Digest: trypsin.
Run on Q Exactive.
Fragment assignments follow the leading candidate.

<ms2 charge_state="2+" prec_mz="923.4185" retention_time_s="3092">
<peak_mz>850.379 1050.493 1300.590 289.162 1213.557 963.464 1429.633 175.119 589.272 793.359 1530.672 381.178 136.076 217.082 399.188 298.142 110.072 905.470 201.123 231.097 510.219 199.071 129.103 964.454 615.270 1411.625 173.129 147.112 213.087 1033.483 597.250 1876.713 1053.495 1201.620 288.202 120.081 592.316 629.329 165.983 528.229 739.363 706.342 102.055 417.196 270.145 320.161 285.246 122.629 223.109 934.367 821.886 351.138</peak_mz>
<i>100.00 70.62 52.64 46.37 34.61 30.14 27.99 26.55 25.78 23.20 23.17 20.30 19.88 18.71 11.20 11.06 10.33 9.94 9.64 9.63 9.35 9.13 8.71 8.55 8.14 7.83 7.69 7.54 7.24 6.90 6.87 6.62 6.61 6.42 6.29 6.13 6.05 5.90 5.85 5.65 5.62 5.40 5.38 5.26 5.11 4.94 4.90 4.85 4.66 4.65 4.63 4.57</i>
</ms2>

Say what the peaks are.
- a_1, 102.055
- F immonium, 120.081
- Y immonium, 136.076
- int(VT-CO), 173.129
- y_1, 175.119
- b_2-H2O, 199.071
- int(VT), 201.123
- int(TE-H2O), 213.087
- b_2, 217.082
- int(TE), 231.097
- y_2, 289.162
- b_3-H2O, 298.142
- b_4-H2O, 399.188
- b_4, 417.196
- b_5-H2O, 528.229
- y_5, 589.272
- y_7, 793.359
- y_8, 850.379
- y_9, 963.464
- y_10, 1050.493
- y_11, 1213.557
- y_12, 1300.590
- y_13-H2O, 1411.625
- y_13, 1429.633
- y_14, 1530.672

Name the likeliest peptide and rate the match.
ESVTESYSIGGFGQDNR (99%)

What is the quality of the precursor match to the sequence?
m/z calculated: 923.4161. Resulting error: +2.6 ppm.

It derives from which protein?
PBP1A family penicillin-binding protein (PV946_01115, A0AAP3YC01), residues 482 to 498.